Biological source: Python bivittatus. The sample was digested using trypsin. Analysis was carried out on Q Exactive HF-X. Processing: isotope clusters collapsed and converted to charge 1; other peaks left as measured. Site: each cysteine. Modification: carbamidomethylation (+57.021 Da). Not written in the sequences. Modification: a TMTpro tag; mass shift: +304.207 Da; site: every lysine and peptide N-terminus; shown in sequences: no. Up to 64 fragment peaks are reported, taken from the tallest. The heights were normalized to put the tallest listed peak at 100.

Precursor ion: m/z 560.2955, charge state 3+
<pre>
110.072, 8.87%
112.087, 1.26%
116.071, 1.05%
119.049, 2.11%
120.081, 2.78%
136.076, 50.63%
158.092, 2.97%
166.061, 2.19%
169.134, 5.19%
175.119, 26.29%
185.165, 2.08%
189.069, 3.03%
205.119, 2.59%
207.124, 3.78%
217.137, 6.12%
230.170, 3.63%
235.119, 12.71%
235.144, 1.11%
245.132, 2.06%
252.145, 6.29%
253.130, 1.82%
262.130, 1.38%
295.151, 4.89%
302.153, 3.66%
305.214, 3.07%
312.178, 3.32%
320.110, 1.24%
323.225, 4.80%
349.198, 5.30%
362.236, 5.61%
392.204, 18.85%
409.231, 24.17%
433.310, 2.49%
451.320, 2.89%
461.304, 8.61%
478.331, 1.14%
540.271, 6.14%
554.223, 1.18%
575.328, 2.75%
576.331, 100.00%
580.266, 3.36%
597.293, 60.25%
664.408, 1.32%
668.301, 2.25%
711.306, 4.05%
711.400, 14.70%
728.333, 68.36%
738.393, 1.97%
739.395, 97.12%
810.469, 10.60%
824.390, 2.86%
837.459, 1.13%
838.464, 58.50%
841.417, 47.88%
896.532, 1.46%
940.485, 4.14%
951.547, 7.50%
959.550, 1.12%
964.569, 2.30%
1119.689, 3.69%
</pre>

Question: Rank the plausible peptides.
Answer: GVDYVIMGMPHR
Match confidence: 99%

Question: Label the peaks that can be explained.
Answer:
  110.072 immonium H
  112.087 immonium R-NH3
  136.076 immonium Y
  158.092 y1-NH3
  175.119 y1
  189.069 int MG
  205.119 y3++
  207.124 int PH-CO
  217.137 int IM-CO
  235.119 int PH
  245.132 int IM
  295.151 y2-NH3
  302.153 int IMG
  305.214 intact tag
  312.178 y2
  320.110 int MGM
  362.236 b1
  392.204 y3-NH3
  409.231 y3
  433.310 a2
  461.304 b2
  540.271 y4
  576.331 b3
  580.266 y5-NH3
  597.293 y5
  711.306 y6-NH3
  711.400 a4
  728.333 y6
  739.395 b4
  810.469 a5
  824.390 y7-NH3
  838.464 b5
  841.417 y7
  940.485 y8
  951.547 b6

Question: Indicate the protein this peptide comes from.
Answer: 2-oxoglutarate dehydrogenase complex component E1 (OGDH, A0A9F2NUW0), residues 315 to 326.

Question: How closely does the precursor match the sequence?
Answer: Referenced to the computed m/z of 560.2958, the error is -0.5 ppm.

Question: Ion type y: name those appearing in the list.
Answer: y1, y2, y3, y4, y5, y6, y7 and y8.

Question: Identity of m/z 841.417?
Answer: The ion observed at m/z 841.417 is y7. It represents the last 7 residues (IMGMPHR), charge 1+.